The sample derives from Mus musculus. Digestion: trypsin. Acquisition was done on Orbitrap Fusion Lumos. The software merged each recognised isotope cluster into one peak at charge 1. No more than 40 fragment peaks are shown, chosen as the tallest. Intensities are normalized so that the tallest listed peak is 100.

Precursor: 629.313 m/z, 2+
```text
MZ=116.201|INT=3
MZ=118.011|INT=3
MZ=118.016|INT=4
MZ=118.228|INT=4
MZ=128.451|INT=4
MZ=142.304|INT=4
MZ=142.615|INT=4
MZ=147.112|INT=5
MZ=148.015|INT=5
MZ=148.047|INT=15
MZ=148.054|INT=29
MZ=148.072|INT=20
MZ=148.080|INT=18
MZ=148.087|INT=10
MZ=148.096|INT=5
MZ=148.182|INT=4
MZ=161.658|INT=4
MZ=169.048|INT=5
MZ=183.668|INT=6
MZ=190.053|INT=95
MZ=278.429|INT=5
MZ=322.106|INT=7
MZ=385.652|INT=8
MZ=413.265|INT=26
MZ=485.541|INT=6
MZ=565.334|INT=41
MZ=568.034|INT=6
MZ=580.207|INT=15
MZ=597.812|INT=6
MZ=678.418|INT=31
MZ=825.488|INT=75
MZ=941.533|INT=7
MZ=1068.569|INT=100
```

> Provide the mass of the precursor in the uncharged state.
1256.611 Da; that is (m/z − 1.00728) times 2.

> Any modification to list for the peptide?
Yes. Modification entry: acetylation on the N-terminus and oxidation on M1.

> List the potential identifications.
{"(ac)-M(ox)DQFISAFLK": "almost certain"}

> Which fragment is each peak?
147.11 = y1, 190.05 = b1, 565.33 = y5, 580.21 = b4, 678.42 = y6, 825.49 = y7, 1068.57 = y9

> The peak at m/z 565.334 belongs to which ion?
The peak at m/z 565.334 is assigned to y5, which represents the last 5 residues (SAFLK), charge 1+.

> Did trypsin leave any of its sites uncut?
The peptide contains none.

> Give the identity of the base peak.
That peak, m/z 1068.569, is y9: the last 9 residues (DQFISAFLK), charge 1+.

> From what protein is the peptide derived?
Interferon gamma inducible protein 47 (Ifi47, Q99M59), residues 1 to 10.